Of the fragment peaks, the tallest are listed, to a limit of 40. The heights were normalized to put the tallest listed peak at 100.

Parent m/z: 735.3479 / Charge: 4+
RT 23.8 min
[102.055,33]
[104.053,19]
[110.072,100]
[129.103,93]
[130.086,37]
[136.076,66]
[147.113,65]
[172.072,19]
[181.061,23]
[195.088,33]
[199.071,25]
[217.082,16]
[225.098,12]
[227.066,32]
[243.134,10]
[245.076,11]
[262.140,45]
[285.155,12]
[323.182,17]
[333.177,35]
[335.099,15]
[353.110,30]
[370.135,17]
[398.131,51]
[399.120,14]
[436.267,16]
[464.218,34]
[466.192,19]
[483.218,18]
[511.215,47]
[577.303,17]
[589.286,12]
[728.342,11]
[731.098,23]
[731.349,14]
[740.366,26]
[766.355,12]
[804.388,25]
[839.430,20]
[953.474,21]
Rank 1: EDGNILGHKLEYNYN[Deamidated]SHNVYIMADK (more likely than not); EDGNILGHKLEYN[Deamidated]YNSHNVYIMADK (less likely)
Protein: Green fluorescent protein (GFP, P42212)
Protein positions: 132-156
Organism: Aequorea victoria
Precursor neutral mass: 2937.362 Da
Peak assignments for the first candidate: a1 = 102.055, imm M = 104.053, imm H = 110.072, y1-H2O = 129.103, y1-NH3 = 130.086, imm Y = 136.076, y1 = 147.113, int GN = 172.072, int GH = 195.088, a2 = 217.082, int SH = 225.098, b2-H2O = 227.066, int LE = 243.134, b2 = 245.076, y2 = 262.140, int GNI = 285.155, int GHK = 323.182, y3 = 333.177, b4-H2O = 398.131, b4-NH3 = 399.120, int LGHK = 436.267, y4 = 464.218, b5-H2O = 511.215, y5 = 577.303, y10^2 = 589.286, y12^2 = 728.342, parent-NH3^4 = 731.098, parent-NH3^4+i = 731.349, y6 = 740.366, y19^3 = 766.355, y7 = 839.430, y8 = 953.474

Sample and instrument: The specimen is from Homo sapiens. The sample: strain: HEK293T; material: cell lysate; genotype: transient expression of GFP; treatment: GFP bait (control); medium: DMEM with 10% fetal bovine serum; extract: GFP-Trap pulldown. Enzyme: trypsin. For these measurements the instrument was Orbitrap Fusion Lumos and fragmentation was done by HCD.